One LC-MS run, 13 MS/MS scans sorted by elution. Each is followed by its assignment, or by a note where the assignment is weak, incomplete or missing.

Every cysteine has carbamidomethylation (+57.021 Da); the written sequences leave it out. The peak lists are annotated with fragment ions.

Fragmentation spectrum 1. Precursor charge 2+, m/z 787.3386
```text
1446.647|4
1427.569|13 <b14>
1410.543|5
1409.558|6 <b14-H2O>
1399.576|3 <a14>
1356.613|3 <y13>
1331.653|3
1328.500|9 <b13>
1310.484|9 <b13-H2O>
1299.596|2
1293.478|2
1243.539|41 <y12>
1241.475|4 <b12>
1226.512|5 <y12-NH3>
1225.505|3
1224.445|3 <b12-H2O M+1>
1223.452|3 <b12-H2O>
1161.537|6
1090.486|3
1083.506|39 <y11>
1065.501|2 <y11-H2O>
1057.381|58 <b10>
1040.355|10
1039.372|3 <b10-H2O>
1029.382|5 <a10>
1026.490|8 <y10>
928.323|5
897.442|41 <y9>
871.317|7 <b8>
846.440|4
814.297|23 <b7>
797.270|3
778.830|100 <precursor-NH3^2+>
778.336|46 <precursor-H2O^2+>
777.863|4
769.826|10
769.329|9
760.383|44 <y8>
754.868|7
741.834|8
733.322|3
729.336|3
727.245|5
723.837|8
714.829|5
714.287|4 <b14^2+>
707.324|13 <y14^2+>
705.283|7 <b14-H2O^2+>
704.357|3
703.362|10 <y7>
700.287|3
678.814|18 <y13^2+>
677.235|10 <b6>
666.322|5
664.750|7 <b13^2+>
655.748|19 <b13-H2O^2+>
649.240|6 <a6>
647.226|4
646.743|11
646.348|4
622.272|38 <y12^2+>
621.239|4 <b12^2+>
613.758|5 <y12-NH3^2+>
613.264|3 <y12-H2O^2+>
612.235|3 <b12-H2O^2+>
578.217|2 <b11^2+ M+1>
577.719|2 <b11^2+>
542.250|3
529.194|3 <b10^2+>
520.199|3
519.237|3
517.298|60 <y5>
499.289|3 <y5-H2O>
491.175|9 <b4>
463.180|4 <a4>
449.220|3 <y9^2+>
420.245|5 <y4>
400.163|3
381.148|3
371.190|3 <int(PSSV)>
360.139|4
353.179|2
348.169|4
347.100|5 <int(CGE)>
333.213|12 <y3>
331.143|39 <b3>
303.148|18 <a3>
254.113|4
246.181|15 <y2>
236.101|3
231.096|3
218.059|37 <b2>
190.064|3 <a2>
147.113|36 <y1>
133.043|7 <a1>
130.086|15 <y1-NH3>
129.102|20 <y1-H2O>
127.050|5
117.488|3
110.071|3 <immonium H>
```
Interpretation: CGICGEHGGEPSSVK [confident]
Mods: only the fixed ones; Intensity explained: 83%

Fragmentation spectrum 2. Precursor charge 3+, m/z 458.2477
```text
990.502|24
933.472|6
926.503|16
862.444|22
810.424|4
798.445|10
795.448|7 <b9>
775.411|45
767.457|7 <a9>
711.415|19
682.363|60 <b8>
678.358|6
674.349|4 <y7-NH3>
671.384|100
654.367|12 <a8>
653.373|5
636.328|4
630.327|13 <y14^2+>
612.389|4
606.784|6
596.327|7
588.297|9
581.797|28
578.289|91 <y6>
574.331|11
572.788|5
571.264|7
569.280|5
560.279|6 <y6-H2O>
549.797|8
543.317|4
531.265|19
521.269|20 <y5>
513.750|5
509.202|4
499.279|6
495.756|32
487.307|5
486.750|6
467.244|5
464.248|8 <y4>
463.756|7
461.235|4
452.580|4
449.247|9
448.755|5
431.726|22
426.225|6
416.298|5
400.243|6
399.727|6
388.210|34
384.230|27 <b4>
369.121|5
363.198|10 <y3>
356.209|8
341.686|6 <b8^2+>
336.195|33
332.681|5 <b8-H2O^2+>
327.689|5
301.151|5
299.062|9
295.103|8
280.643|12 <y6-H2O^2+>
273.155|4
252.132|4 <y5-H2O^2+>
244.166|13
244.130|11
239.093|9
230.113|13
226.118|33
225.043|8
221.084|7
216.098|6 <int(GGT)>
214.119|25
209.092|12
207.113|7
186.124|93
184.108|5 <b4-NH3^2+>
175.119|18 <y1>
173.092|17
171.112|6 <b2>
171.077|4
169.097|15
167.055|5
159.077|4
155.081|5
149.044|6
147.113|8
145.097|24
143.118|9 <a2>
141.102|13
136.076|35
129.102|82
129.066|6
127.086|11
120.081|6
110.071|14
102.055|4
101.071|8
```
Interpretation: IGRGPGSGLGGTSTR [confident]
Mods: none; Intensity explained: 23%
Another precursor seems to contribute: NVTAGASPM[Oxidation]DIKR/3 at m/z 459.24, with b2 214.119, y3 416.298, y5 678.358, y6 775.411, y7 862.444, y9 990.502

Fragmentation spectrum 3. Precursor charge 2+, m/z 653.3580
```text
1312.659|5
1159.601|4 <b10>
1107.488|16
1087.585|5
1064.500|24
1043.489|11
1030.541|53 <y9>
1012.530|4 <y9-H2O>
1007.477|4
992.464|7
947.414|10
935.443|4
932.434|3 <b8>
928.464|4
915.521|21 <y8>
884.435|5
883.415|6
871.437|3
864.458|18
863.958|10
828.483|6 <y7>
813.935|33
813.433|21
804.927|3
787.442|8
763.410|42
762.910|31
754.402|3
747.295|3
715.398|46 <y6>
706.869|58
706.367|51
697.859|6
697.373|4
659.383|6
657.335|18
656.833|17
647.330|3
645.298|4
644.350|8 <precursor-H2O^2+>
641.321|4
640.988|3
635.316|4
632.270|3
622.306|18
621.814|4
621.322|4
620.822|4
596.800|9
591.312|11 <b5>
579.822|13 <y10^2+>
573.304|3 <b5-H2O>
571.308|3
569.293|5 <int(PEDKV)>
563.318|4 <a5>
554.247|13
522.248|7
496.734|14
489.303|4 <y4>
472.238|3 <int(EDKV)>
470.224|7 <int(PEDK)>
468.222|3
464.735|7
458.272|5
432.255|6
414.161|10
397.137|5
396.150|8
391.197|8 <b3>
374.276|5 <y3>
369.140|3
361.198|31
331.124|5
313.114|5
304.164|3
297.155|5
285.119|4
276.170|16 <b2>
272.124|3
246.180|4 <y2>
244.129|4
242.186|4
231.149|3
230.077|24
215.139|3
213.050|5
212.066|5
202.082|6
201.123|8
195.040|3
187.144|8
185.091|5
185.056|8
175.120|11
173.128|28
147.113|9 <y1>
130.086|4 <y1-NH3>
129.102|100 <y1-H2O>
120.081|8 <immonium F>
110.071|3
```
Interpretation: FKDSLPEDKVK [confident]
Mods: none; Intensity explained: 32%

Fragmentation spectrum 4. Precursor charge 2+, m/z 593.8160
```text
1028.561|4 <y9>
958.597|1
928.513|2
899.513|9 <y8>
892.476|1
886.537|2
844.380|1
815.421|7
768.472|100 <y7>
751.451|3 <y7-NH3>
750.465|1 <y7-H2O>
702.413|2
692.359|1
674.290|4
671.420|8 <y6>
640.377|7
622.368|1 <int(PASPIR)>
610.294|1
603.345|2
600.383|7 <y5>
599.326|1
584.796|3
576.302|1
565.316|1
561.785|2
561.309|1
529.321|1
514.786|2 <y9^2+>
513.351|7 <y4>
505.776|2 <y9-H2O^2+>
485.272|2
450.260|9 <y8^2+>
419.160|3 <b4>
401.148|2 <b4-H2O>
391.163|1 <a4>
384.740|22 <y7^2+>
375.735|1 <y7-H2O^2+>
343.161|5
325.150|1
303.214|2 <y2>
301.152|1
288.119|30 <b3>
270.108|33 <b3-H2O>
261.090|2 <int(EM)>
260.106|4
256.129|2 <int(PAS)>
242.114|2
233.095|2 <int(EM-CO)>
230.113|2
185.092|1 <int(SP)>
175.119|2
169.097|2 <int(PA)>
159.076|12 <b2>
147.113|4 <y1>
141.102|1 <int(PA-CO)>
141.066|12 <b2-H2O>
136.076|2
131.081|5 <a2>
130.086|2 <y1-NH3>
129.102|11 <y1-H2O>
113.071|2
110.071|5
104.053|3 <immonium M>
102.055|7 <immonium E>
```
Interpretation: GTEMPASPIRK [confident]
Mods: none; Intensity explained: 81%
Another precursor seems to contribute: SAAAALVGAEKAK/2 at m/z 593.84, with b3 230.113, b4 301.152, b6 485.272, y6 603.345, y7 702.413, y9 886.537

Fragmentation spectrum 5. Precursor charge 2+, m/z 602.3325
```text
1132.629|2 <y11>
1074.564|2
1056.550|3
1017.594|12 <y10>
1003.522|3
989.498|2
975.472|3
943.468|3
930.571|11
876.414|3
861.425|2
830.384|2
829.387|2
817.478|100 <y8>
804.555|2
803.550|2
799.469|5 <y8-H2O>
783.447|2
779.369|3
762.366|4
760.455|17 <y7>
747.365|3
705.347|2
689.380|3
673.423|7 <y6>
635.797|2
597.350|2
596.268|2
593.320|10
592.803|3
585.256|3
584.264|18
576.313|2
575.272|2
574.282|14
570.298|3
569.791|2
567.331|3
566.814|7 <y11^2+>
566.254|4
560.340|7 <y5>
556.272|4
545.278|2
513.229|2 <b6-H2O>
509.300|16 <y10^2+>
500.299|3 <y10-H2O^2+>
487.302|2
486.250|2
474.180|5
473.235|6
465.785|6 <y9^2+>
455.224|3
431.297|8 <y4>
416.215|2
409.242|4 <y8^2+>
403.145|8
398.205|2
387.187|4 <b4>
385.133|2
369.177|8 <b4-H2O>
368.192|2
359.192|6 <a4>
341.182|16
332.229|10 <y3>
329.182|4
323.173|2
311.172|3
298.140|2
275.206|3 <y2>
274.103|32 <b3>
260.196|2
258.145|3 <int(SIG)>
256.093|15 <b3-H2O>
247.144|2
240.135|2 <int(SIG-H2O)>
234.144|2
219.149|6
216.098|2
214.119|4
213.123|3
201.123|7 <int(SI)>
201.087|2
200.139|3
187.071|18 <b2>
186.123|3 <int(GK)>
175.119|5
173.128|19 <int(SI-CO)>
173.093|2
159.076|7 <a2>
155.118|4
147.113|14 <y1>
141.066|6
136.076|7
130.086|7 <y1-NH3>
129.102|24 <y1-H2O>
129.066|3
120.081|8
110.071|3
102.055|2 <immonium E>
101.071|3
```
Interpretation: ADSIGSIEVGKK [confident]
Mods: none; Intensity explained: 59%; Protein match: Imidazolonepropionase (hutI, A0A6N2RDH4); Species: Bacteroides intestinalis
Another precursor seems to contribute: VNLNGESSINR/2 at m/z 601.81, with y1 175.119, b2 214.119, y5 576.313, y6 705.347, y8 876.414, y9 989.498

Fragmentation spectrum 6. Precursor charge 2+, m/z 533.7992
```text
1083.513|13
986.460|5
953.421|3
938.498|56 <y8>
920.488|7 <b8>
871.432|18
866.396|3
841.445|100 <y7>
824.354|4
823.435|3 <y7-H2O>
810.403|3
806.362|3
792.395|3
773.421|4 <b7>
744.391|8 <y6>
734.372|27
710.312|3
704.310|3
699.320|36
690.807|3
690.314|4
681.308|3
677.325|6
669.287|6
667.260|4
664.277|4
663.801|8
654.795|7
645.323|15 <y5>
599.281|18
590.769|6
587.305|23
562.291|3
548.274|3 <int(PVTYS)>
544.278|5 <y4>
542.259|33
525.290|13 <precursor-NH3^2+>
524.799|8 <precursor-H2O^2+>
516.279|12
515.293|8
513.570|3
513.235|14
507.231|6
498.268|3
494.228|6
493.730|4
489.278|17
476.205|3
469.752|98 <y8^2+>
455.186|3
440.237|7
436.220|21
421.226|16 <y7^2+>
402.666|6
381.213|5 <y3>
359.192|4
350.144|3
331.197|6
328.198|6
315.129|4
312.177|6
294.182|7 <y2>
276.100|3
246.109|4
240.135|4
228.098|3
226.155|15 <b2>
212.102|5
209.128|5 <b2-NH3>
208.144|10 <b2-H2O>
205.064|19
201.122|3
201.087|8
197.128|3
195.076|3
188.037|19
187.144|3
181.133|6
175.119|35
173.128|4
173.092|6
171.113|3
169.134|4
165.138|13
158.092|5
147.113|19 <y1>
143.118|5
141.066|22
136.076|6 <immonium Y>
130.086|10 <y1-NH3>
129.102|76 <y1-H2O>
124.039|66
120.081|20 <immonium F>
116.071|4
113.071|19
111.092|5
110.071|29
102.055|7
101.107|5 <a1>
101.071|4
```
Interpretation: KPPVTYSFK [confident]
Mods: none; Intensity explained: 42%
Another precursor seems to contribute: GM[Oxidation]AENPDHFFQHR/3 at m/z 534.57, with y1 175.119, b2 205.064, b3 276.100, y2 312.177, y3 440.237, y4 587.305, y5 734.372, y6 871.432, y7 986.460, y8 1083.513

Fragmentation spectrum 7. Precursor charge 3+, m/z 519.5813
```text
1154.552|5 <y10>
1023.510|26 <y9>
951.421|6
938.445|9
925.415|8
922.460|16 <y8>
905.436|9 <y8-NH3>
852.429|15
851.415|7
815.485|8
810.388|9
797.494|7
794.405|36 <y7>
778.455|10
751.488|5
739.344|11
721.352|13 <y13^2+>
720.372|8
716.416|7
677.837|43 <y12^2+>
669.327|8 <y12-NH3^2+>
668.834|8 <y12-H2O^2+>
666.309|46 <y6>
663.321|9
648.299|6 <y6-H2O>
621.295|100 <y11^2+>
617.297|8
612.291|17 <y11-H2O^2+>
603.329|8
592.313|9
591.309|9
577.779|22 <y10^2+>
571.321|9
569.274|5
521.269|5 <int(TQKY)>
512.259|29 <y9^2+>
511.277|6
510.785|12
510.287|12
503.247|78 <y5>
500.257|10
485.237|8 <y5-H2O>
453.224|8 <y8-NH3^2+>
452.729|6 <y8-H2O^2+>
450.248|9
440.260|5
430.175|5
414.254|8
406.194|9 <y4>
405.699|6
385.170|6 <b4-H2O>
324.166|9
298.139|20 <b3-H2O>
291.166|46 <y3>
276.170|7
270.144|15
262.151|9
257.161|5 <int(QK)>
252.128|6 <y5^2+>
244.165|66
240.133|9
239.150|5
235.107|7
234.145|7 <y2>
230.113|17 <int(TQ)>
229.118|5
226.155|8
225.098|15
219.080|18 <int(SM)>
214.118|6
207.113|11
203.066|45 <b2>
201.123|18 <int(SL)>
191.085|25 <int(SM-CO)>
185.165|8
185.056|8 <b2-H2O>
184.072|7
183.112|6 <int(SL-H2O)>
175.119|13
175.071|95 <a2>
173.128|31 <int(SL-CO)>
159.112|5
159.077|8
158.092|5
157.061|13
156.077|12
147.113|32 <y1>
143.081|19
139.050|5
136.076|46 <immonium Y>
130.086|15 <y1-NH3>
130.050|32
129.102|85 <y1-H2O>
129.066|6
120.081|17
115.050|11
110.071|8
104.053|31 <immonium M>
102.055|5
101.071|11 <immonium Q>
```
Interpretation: DSLSMTQKYPDGSK [confident]
Mods: none; Intensity explained: 65%; Protein match: Phosphoribosylformylglycinamidine synthase (purL, A0A139LU84); Species: Bacteroides intestinalis

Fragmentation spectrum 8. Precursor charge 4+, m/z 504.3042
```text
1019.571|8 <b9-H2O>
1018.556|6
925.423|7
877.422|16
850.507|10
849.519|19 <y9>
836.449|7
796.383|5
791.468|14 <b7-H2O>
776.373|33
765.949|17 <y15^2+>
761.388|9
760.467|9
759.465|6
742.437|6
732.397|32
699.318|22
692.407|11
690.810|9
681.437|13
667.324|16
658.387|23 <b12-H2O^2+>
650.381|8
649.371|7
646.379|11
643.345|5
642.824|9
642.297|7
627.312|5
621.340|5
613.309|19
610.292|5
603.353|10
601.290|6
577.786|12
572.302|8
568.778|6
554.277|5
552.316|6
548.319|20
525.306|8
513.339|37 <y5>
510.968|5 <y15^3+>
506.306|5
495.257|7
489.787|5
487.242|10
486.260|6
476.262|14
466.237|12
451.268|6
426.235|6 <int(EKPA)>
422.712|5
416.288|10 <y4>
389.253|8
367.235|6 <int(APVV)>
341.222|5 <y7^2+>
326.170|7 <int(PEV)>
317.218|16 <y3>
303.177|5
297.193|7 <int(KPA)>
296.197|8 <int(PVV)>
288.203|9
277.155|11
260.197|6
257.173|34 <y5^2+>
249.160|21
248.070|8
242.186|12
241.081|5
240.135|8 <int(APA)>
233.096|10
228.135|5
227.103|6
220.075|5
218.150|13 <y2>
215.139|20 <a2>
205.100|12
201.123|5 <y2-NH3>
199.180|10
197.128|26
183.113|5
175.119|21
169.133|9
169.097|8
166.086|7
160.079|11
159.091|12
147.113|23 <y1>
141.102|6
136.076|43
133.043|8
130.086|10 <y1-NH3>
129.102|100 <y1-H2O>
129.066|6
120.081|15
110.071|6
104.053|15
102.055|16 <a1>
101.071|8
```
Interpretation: EILKPEVVEKPAPAPVVAK [probable]
Mods: none; Intensity explained: 35%; Protein match: Translation initiation factor IF-2 (infB, A0A415NFG4); Species: Bacteroides intestinalis

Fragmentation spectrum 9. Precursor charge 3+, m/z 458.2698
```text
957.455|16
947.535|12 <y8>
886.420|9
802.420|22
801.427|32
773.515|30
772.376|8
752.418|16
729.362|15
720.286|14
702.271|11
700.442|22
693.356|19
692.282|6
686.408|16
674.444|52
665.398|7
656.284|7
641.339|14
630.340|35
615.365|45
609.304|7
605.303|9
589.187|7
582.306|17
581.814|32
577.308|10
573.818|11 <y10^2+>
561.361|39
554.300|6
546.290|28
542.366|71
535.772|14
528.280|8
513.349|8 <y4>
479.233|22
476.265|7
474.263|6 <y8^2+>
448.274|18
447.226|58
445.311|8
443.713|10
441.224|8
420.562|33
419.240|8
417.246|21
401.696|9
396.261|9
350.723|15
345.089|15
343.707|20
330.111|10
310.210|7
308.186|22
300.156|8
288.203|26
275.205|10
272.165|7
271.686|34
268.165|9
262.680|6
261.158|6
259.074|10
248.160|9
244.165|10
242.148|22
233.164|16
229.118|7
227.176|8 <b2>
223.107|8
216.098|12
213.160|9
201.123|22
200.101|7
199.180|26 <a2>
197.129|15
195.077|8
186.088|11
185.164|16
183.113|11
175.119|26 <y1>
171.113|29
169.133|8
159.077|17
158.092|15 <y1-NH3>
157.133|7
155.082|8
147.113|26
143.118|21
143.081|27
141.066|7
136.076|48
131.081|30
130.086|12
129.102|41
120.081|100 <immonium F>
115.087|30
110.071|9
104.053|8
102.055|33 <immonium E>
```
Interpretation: IIAQSFAEIKPR [probable]
Mods: none; Intensity explained: 13%
Another precursor seems to contribute: AAVLLTVTK/2 at m/z 458.30, with b2 143.081, y1 147.113, b3 242.148, y2 248.160, y4 448.274, y5 561.361, y6 674.444, y7 773.515

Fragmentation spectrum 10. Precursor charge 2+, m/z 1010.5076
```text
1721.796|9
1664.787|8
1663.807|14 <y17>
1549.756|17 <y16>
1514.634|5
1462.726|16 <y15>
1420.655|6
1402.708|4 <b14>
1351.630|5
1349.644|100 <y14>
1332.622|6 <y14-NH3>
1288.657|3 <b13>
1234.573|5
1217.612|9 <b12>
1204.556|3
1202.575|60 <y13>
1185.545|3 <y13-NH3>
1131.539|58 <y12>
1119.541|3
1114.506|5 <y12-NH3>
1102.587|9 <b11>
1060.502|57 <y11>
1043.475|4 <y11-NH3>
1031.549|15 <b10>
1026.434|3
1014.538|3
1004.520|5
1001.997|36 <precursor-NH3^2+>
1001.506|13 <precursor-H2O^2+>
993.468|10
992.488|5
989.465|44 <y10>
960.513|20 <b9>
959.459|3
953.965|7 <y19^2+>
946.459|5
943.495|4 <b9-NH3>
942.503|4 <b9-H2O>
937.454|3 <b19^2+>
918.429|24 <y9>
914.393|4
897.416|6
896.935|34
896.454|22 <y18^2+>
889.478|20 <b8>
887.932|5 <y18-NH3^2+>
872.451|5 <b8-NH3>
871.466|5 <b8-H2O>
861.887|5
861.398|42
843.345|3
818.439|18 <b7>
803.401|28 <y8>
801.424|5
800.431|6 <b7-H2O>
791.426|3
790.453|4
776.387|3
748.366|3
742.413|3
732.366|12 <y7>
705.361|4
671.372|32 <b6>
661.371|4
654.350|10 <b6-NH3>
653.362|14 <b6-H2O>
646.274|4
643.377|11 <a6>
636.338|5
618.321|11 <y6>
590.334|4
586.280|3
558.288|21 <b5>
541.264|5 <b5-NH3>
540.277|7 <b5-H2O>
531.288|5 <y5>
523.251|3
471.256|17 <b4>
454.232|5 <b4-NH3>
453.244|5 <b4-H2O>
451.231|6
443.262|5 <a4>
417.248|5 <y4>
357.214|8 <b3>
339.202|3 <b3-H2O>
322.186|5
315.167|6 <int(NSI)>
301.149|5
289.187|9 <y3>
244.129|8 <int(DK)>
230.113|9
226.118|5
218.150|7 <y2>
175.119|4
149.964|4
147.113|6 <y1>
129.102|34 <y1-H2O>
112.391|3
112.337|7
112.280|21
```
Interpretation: IDKNSIFAAAADANSNQAAK [confident]
Mods: none; Intensity explained: 75%; Protein match: Sec translocon accessory complex subunit YajC (yajC, A0A414ZZ88); Species: Bacteroides intestinalis
Another precursor seems to contribute: TQAPGFWDDQKAAEAQMK/2 at m/z 1011.46, with b2 230.113, b3 301.149, y7 748.366, y9 1004.520, y10 1119.541, y11 1234.573, y12 1420.655, y15 1721.796

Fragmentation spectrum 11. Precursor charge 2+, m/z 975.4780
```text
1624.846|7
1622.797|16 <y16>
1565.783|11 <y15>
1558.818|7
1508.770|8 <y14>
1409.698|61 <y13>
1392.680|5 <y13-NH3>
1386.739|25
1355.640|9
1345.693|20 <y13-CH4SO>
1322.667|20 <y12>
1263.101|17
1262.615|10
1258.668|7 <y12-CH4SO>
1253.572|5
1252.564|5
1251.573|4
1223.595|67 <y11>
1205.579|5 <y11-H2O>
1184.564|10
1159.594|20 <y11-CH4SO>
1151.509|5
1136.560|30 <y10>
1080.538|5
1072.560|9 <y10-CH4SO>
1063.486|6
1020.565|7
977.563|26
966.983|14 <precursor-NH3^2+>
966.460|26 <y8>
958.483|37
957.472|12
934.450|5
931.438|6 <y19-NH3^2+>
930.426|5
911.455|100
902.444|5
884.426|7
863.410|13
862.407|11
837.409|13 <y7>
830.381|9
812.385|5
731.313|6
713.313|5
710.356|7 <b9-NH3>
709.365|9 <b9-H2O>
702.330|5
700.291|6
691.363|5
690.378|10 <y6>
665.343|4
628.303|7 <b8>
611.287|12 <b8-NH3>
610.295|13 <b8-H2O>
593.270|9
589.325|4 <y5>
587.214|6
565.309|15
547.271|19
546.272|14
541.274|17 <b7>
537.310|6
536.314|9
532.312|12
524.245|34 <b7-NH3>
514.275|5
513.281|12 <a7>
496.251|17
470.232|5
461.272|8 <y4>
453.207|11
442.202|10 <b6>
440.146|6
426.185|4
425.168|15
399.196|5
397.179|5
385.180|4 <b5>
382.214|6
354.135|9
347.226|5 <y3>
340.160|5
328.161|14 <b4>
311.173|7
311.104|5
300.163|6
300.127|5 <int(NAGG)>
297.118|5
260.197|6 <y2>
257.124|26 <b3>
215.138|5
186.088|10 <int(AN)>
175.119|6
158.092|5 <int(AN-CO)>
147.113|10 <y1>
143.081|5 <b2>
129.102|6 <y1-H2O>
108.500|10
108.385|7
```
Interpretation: AANAGGVSVSGLEM[Oxidation]TQNSIK [probable]
Mods: oxidation on M14; Intensity explained: 48%

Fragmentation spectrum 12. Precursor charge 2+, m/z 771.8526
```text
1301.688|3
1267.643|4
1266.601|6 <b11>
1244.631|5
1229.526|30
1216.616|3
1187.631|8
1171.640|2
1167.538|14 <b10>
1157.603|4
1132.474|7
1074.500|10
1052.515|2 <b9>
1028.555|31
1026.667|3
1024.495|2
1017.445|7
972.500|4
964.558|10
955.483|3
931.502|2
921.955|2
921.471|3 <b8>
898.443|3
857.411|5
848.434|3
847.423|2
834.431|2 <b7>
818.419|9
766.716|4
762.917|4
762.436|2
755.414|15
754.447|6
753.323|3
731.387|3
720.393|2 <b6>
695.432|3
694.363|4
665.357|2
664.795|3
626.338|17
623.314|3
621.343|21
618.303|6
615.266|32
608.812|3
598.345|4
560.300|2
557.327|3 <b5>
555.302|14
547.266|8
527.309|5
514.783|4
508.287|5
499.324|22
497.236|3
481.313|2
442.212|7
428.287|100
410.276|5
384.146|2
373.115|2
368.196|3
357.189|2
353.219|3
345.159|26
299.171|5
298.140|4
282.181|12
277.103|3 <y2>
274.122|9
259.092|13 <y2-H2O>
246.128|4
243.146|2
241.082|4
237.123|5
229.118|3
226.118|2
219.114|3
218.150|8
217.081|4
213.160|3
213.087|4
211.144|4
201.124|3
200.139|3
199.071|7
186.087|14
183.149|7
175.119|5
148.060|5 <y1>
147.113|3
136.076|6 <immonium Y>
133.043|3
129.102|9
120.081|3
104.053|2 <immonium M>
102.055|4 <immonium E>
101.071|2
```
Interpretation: KTVLDYNSMDVEE [probable]
Mods: none; Intensity explained: 9%; Protein match: DNA-directed RNA polymerase subunit beta' (rpoC, A0A139L2T7); Species: Bacteroides intestinalis
Another precursor seems to contribute: ANLSEPISLAPM[Oxidation]QR/2 at m/z 771.90, with y1 175.119, b2 186.087, b3 299.171, y4 547.266, y5 618.303, y6 731.387, y7 818.419, y8 931.502, y9 1028.555, y10 1157.603, y11 1244.631

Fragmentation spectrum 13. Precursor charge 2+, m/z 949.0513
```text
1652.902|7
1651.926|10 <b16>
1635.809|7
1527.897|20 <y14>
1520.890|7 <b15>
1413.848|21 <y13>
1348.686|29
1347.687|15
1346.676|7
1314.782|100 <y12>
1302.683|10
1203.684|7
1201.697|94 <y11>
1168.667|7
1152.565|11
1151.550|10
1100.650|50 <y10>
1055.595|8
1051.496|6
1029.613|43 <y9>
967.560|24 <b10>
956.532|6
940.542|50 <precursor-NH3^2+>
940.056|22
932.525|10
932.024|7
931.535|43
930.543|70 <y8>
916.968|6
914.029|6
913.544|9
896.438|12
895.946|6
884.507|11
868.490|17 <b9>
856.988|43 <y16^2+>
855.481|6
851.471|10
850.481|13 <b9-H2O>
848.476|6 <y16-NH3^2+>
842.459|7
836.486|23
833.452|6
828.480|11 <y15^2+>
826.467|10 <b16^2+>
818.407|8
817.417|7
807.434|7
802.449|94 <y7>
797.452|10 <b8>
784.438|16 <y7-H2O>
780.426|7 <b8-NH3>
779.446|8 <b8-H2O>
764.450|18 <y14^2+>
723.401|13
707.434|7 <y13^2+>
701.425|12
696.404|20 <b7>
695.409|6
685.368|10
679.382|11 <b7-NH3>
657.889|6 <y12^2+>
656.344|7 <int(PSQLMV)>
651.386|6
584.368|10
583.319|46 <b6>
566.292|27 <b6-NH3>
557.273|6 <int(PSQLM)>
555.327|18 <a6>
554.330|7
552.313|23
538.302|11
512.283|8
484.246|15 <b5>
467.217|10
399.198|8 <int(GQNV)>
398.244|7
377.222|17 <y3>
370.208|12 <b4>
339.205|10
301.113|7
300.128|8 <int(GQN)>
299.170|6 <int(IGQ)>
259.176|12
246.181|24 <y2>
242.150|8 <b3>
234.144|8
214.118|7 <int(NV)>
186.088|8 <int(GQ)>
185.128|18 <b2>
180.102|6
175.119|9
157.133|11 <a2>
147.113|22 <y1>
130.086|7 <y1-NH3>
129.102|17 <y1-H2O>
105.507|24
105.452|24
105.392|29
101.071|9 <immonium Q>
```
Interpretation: AIGQNVLTAVKPSQLMVK [possible] or ALGQNVLTAVKPSQLMVK [possible]

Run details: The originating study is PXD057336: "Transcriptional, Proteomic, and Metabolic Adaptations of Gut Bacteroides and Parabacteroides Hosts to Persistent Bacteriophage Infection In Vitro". Proteolytic enzyme: trypsin. How were the spectra acquired? On Orbitrap Exploris 480, using HCD.